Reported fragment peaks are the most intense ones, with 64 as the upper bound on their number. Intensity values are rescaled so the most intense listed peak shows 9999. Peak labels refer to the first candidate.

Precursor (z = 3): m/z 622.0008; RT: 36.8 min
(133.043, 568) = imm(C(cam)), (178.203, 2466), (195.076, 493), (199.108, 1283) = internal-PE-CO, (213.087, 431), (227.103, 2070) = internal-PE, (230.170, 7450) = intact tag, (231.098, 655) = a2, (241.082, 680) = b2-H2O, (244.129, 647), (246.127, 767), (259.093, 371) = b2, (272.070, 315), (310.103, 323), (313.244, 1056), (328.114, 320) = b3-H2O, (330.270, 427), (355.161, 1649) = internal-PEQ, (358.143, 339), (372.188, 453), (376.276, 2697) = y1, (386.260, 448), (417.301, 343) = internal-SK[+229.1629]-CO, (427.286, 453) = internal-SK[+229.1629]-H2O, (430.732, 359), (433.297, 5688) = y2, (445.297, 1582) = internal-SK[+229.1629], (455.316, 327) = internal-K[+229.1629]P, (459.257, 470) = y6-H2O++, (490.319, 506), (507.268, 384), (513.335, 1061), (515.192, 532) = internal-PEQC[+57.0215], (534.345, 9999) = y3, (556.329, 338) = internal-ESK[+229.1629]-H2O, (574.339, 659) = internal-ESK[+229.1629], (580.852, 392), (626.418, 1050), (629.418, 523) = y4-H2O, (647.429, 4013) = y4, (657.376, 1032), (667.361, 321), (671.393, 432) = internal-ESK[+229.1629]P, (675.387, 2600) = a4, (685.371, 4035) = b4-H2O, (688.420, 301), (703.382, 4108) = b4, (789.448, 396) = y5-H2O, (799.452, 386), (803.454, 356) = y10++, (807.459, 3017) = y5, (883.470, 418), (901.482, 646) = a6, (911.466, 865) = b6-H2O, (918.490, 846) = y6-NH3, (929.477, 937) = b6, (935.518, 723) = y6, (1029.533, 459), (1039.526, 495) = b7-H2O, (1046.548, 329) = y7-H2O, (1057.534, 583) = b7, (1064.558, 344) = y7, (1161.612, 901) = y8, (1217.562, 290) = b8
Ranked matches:
1) EESK[+229.1629]PEQC[+57.0215]LTGK[+229.1629] (99%)
Calculated mass: 1862.9814 Da
Precursor mass error: -0.4 ppm
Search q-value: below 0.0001
Protein: Phosphatidate phosphatase LPIN1 (Lpin1, Q91ZP3)
Species: Mus musculus
Neutral mass: 1862.981 Da
Order not fixed by the main ion series: S3-K4

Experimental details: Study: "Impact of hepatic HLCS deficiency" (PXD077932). This sample is of Mus musculus origin. The sample: run type: fraction series; material: liver; genotype: Hlcs floxed; time: 24 h fasted; tmt mix: eGFP-injected control and iCre-injected Hlcs liver knockout; fraction: 20. Cleaved with trypsin. Instrument: Orbitrap Fusion Lumos, HCD.